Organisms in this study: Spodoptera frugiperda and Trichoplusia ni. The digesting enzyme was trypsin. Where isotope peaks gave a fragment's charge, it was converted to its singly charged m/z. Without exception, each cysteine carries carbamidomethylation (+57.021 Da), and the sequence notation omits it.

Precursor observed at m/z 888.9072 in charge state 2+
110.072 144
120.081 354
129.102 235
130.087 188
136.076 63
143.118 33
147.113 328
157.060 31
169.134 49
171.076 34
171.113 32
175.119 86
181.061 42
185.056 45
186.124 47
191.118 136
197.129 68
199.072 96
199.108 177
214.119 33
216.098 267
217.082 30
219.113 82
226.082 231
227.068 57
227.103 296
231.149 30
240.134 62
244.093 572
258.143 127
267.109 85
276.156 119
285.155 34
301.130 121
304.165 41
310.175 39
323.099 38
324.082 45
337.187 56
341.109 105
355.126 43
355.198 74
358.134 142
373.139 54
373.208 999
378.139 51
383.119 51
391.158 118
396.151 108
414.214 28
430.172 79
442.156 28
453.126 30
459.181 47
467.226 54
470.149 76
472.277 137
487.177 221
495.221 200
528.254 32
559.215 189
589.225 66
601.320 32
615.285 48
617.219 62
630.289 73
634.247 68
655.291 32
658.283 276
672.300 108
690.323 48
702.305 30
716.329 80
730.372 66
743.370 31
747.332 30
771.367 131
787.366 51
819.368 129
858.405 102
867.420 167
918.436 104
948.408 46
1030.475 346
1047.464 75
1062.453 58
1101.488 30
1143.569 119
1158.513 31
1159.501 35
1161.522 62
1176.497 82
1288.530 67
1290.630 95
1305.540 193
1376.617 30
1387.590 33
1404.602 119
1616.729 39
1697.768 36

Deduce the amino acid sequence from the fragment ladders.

Precursor m/z = 888.9072, charge = 2+, neutral mass = 1775.800 Da.

With water plus a proton (19.018) as the starting point, the y ladder from the C-terminus reads:
y1 147.113: +128.095 = K
y2 276.156: +129.043 = E
y3 373.208: +97.052 = P
y4 472.277: +99.069 = V
y5 601.320: +129.043 = E
y7 867.420: +266.100 = a gap that fits E + H (order open)
y8 1030.475: +163.055 = Y
y9 1143.569: +113.094 = L/I
y10 1290.630: +147.061 = F
Last y ion to MH+: 486.18 = residues not identified by this step

Starting from a proton (1.007), the b series reads from the N-terminus:
b2 244.093: +243.086 = a gap that fits D + Q, or E + N, or G + W (order open)
b3 358.134: +114.041 = N
b4 487.177: +129.043 = E
b5 634.247: +147.070 = F
b6 747.332: +113.085 = L/I
b? 1176.497: +429.165 = residues not identified by this step
b? 1305.540: +129.043 = E
b? 1404.602: +99.062 = V
Delta (MH+ - H2O - last b): 354.19 = residues not identified by this step

Partial sequence: [243.086]NEFLY[266.100]EVPEK. L stands for leucine or isoleucine, which have the same mass.

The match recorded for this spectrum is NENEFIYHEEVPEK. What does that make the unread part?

243.086 = NE (calculated 243.086)
266.100 = HE (calculated 266.102)
Calculated mass 1775.800 Da; observed 1775.800 Da.

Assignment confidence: 99%
Peak labels: imm. H at 110.072 | imm. F at 120.081 | y1-H2O at 129.102 | y1-NH3 at 130.087 | imm. Y at 136.076 | y1 at 147.113 | internal VP-CO at 169.134 | internal VP at 197.129 | internal PE-CO at 199.108 | a2 at 216.098 | b2-H2O at 226.082 | b2-NH3 at 227.068 | internal PE at 227.103 | b2 at 244.093 | y2-H2O at 258.143 | internal HE at 267.109 | y2 at 276.156 | internal YH at 301.130 | b3-NH3 at 341.109 | internal ENE-H2O at 355.126 | y3-H2O at 355.198 | b3 at 358.134 | internal ENE at 373.139 | y3 at 373.208 | internal HEE-H2O at 378.139 | internal HEE at 396.151 | internal IYH at 414.214 | internal YHE at 430.172 | a4 at 459.181 | b4-NH3 at 470.149 | y4 at 472.277 | b4 at 487.177 | internal HEEV at 495.221 | internal YHEE at 559.215 | y5 at 601.320 | b5-NH3 at 617.219 | b5 at 634.247 | b6 at 747.332 | y7 at 867.420 | y8 at 1030.475 | y9 at 1143.569 | b9 at 1176.497 | y10 at 1290.630 | b10 at 1305.540 | a11 at 1376.617 | b11-NH3 at 1387.590 | b11 at 1404.602